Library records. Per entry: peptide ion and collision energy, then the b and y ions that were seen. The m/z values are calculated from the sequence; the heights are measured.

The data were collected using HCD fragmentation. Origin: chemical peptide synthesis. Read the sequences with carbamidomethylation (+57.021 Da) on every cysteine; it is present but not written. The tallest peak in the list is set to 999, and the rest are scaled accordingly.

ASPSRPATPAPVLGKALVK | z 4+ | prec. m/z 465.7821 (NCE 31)
147.113 204 y1
159.076 442 b2
246.181 48 y2
279.702 14 y5^2+
308.213 52 y6^2+
308.880 17 y9^3+
359.265 31 y3
364.755 124 y7^2+
364.909 112 y11^3+
414.289 19 y8^2+
422.271 31 y13^3+
430.302 91 y4
433.230 36 b9^2+
462.816 999 y9^2+
498.334 49 y10^2+
535.666 130 y16^3+
546.861 220 y11^2+
558.397 50 y5
568.017 398 y17^3+
597.028 19 y18^3+
615.419 576 y6
728.503 581 y7
751.428 50 b16^2+
802.996 16 y16^2+
827.571 152 y8
865.453 50 b9
924.624 424 y9
995.661 29 y10

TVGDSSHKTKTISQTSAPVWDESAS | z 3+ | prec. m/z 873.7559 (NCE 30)
106.050 58 y1
177.087 140 y2
201.123 147 b2
264.119 67 y3
373.172 29 b4
393.162 43 y4
508.189 18 y5
628.336 38 b12^2+
684.295 57 b7
694.268 42 y6
735.881 63 b14^2+
786.405 106 b15^2+
812.390 81 b8
829.921 120 b16^2+
865.439 836 b17^2+
890.389 77 y8
913.437 31 b9
913.966 108 b18^2+
963.500 999 b19^2+
1041.532 37 b10
1056.540 205 b20^2+
1114.053 190 b21^2+
1178.574 64 b22^2+
1222.090 22 b23^2+
1255.664 32 b12
1729.871 29 b17

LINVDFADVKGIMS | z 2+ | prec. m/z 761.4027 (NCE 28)
106.050 26 y1
227.175 547 b2
237.090 406 y2
341.218 999 b3
440.287 194 b4
535.291 322 y5
555.314 169 b5
586.819 86 b11^2+
591.297 17 y11^2+
634.359 178 y6
643.361 29 b12^2+
648.319 52 y12^2+
702.382 78 b6
704.861 35 y13^2+
708.881 33 b13^2+
749.386 231 y7
773.419 32 b7
820.423 344 y8
888.446 65 b8
967.492 348 y9
987.515 70 b9
1082.519 834 y10
1172.631 157 b11
1181.587 219 y11
1285.715 235 b12
1295.630 496 y12

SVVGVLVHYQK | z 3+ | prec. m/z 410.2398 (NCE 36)
147.113 298 y1
187.108 860 b2
275.171 271 y2
288.150 196 y4^2+
337.685 78 y5^2+
343.198 12 b4
394.227 108 y6^2+
438.235 841 y3
443.761 23 y7^2+
472.272 42 y8^2+
575.294 999 y4
674.362 494 y5
787.446 499 y6
886.515 57 y7
943.536 244 y8

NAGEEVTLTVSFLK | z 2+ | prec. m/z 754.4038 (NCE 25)
147.113 234 y1
186.087 718 b2
243.109 82 b3
260.197 206 y2
372.151 145 b4
494.297 135 y4
501.194 113 b5
593.366 71 y5
600.262 209 b6
694.413 333 y6
807.497 145 y7
908.545 999 y8
1007.614 531 y9
1136.656 725 y10
1265.699 228 y11
1322.720 823 y12

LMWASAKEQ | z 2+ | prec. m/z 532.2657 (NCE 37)
147.076 822 y1
245.132 307 b2
276.119 105 y2
404.214 630 y3
431.211 95 b3
475.251 424 y4
562.283 788 y5
633.320 999 y6
819.400 553 y7

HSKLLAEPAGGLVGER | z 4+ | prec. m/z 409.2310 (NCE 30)
175.119 254 y1
181.095 8 y3^2+
225.098 37 b2
230.629 75 y4^2+
304.162 41 y2
361.183 999 y3
390.224 58 b7^2+
438.751 67 b8^2+
444.254 9 b14^3+
460.251 566 y4
474.269 25 b9^2+
502.780 41 b10^2+
531.291 235 b11^2+
573.336 29 y5
579.361 9 b5
587.833 40 b12^2+
650.398 16 b6
687.378 45 y7
779.441 79 b7
1061.574 78 b11

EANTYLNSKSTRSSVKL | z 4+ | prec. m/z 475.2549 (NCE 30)
132.102 760 y1
201.087 112 b2
260.197 259 y2
364.884 89 y10^3+
402.898 288 y11^3+
439.259 236 y8^2+
440.593 876 y12^3+
494.947 780 y13^3+
503.306 103 y9^2+
528.630 394 y14^3+
546.822 344 y10^2+
566.644 65 y15^3+
603.844 999 y11^2+
660.386 627 y12^2+
741.917 332 y13^2+
770.374 96 b14^2+
792.441 98 y14^2+
877.510 71 y8